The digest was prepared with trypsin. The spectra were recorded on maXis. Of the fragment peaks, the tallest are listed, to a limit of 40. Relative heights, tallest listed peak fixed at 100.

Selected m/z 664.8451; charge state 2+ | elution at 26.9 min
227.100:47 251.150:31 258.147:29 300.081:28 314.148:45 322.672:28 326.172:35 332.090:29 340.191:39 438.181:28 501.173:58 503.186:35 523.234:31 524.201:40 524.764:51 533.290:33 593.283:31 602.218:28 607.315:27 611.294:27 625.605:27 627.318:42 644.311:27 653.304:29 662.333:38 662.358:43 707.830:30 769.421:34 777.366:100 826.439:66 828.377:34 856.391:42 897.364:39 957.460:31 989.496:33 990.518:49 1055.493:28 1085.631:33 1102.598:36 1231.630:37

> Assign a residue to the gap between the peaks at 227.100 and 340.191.
For a gap of 113.091, the match is leucine or isoleucine (L/I), with residue mass 113.084.

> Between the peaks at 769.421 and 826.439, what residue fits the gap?
Gap: 57.018 | Match: glycine (G) | Residue mass: 57.021

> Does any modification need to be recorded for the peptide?
No, none to report.

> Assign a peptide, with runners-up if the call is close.
PEIYGHEDIKK, confident

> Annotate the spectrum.
m/z 227.100: b(2)
m/z 340.191: b(3)
m/z 607.315: y(10)-H2O²⁺
m/z 769.421: y(6)
m/z 826.439: y(7)
m/z 989.496: y(8)
m/z 1102.598: y(9)
m/z 1231.630: y(10)